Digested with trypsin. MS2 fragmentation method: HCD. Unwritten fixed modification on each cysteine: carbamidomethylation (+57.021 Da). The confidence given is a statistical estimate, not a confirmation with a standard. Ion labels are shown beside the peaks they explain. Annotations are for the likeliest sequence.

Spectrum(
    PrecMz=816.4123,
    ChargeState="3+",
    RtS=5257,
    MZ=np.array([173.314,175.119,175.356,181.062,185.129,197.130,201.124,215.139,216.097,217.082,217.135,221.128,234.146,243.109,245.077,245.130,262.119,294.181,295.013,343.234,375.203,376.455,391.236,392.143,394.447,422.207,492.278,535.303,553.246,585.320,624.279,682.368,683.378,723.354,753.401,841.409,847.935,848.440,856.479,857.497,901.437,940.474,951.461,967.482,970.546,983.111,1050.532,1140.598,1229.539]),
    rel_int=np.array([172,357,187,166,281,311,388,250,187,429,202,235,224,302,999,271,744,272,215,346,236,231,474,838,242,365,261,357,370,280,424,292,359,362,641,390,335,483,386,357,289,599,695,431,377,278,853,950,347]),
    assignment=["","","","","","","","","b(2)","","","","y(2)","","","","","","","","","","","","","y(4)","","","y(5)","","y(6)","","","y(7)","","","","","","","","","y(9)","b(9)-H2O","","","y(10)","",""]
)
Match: QSAVEQQTLANQVVDLVAMGMSK - probable
PTMs: none | Elemental formula: C102H175N29O36S2 | Matched intensity: 21% | Bond coverage: 8 of 22